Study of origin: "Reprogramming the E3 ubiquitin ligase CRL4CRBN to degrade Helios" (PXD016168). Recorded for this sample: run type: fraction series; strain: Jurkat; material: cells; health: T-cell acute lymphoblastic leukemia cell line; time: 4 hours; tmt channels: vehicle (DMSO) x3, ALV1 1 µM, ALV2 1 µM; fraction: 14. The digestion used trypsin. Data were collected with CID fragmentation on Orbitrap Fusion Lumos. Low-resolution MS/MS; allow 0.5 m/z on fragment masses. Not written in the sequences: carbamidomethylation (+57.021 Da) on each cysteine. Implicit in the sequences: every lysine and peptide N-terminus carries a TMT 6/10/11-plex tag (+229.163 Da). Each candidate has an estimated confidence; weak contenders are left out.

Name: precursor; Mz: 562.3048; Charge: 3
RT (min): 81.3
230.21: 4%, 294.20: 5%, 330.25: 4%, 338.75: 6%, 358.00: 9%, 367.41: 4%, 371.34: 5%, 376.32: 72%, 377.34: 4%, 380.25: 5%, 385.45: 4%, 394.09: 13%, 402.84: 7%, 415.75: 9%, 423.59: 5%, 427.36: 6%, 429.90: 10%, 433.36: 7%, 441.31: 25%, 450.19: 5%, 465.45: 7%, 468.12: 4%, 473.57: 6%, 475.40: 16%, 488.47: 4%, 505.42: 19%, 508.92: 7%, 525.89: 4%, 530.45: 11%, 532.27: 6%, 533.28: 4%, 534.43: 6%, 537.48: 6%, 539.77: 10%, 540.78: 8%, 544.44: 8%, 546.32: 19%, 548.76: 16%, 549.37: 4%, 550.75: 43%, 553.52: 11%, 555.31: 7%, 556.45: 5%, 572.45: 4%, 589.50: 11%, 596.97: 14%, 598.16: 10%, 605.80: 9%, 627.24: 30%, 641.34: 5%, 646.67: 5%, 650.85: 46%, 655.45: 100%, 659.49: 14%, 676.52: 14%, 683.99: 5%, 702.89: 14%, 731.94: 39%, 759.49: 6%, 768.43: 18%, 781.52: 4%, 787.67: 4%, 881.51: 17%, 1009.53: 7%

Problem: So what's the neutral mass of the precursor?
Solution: First m/z − 1.00728, then × 3: 1683.893 Da.

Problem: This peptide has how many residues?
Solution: It contains 10 residues.

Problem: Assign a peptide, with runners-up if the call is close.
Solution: YMEDIQSNVK [near certain]

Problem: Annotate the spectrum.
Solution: b(9)++ at 655.45 | y(1) at 376.32 | b(5)++ at 441.31 | b(6)++ at 505.42 | b(4) at 768.43 | b(5) at 881.51 | y(2) at 475.40 | b(7)++ at 548.76 | y(4) at 676.52 | b(8)-H2O++ at 596.97 | y(4)-NH3 at 659.49 | y(3) at 589.50 | b(7)-H2O++ at 539.77 | b(8)++ at 605.80 | y(5)++ at 402.84 | b(6) at 1009.53 | y(4)++ at 338.75 | y(1) isotope at 377.34

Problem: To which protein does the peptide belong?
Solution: Centrosomal protein of 135 kDa (CEP135, Q66GS9), residues 518 to 527.

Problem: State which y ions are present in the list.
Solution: y1, y2, y3, y4 and y5.

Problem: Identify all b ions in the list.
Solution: b4, b5, b6, b7, b8 and b9.

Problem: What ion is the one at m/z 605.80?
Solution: m/z 605.80 is identified as b(8)++, representing the first 8 residues (YMEDIQSN), charge 2+.